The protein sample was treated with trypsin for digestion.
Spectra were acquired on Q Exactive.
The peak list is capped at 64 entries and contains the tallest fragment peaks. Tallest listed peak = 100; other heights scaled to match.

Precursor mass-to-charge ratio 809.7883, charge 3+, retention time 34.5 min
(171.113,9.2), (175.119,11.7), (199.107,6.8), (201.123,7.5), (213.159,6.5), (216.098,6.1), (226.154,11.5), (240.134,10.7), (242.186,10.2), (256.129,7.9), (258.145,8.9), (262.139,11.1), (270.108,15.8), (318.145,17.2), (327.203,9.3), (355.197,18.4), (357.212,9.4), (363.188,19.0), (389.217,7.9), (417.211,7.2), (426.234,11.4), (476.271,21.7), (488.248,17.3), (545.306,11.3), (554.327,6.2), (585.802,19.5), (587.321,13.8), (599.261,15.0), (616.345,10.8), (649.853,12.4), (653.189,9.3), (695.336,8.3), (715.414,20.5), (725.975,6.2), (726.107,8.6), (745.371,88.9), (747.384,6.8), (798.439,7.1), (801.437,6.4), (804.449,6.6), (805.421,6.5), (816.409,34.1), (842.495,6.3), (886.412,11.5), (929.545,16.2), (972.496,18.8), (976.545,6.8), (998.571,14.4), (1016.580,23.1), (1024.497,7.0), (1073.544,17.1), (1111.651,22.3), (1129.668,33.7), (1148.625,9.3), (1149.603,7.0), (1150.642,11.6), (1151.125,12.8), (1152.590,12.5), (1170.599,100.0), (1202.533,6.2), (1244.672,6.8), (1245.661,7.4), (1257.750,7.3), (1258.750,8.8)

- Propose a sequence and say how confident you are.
  KPGYVAVTLSLKPTGVAPGDITDK - 0.99

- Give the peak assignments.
  internal-VA at 171.11, internal-PT at 199.11, internal-VT at 201.12, b2 at 226.15, internal-TGV-H2O at 240.13, internal-LK at 242.19, internal-PTG at 256.13, internal-TGV at 258.15, y2 at 262.14, internal-PGD at 270.11, internal-PGY at 318.15, internal-KPT at 327.20, internal-PTGV at 355.20, y3 at 363.19, internal-PGYV at 417.21, internal-PTGVA at 426.23, y4 at 476.27, internal-PGYVA at 488.25, b5 at 545.31, y12^2 at 585.80, internal-PGYVAV at 587.32, b6 at 616.35, y13^2 at 649.85, b7 at 715.41, y7 at 745.37, y8 at 816.41, b9 at 929.55, y10 at 972.50, b20^2 at 976.55, b10-H2O at 998.57, b10 at 1016.58, y11 at 1073.54, b11-H2O at 1111.65, b11 at 1129.67, y12-H2O at 1152.59, y12 at 1170.60, b12 at 1257.75, b12 M+1 at 1258.75